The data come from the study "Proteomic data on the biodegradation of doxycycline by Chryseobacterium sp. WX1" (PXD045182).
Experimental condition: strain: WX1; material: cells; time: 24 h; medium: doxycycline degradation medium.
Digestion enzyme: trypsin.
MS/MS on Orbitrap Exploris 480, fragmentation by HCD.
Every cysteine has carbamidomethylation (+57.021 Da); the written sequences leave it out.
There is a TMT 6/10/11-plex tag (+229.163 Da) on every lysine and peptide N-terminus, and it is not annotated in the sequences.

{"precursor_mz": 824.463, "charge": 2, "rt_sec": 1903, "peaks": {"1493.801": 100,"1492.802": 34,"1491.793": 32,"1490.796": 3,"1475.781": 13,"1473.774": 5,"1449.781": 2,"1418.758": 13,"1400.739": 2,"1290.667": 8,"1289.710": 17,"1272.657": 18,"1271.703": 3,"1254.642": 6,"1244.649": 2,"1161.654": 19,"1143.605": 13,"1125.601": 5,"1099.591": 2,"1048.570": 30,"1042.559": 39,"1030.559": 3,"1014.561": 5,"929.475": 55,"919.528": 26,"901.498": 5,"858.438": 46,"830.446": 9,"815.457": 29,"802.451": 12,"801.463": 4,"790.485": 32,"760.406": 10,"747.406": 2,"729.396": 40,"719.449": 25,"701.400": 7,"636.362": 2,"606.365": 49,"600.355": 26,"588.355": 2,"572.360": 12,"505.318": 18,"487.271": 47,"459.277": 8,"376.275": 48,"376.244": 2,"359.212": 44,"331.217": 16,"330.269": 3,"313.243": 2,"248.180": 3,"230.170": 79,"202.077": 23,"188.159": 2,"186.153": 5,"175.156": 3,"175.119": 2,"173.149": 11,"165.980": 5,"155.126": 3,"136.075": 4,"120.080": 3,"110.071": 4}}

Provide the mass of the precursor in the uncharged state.
1646.911 Da, from (m/z − 1.00728) × 2.

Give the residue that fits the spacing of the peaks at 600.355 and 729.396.
It works out to 129.041, which fits glutamate (E) (residue mass 129.043).

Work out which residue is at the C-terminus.
That is lysine (K).

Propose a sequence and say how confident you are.
EQLEEAITEK
Match confidence: 0.99

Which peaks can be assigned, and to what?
[(376.275, "y(1)"), (505.318, "y(2)"), (606.365, "y(3)"), (719.449, "y(4)"), (790.485, "y(5)"), (919.528, "y(6)"), (1048.570, "y(7)"), (1161.654, "y(8)"), (1289.710, "y(9)"), (359.212, "b(1)"), (487.271, "b(2)"), (600.355, "b(3)"), (729.396, "b(4)"), (858.438, "b(5)"), (929.475, "b(6)"), (1042.559, "b(7)"), (1143.605, "b(8)"), (1272.657, "b(9)"), (588.355, "y(3)-H2O"), (1030.559, "y(7)-H2O"), (1271.703, "y(9)-H2O"), (1125.601, "b(8)-H2O"), (1254.642, "b(9)-H2O"), (331.217, "a(1)"), (459.277, "a(2)"), (572.360, "a(3)"), (701.400, "a(4)"), (830.446, "a(5)"), (1014.561, "a(7)"), (1244.649, "a(9)"), (815.457, "precursor-H2O^2"), (230.170, "whole tag")]

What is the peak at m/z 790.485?
The ion y(5) accounts for m/z 790.485: the last 5 residues (AITEK), charge 1+.

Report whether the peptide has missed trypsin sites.
No site was missed.

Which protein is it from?
Aminotransferase (EU348_21320, A0A411DT94, Chryseobacterium indologenes), residues 155 to 164.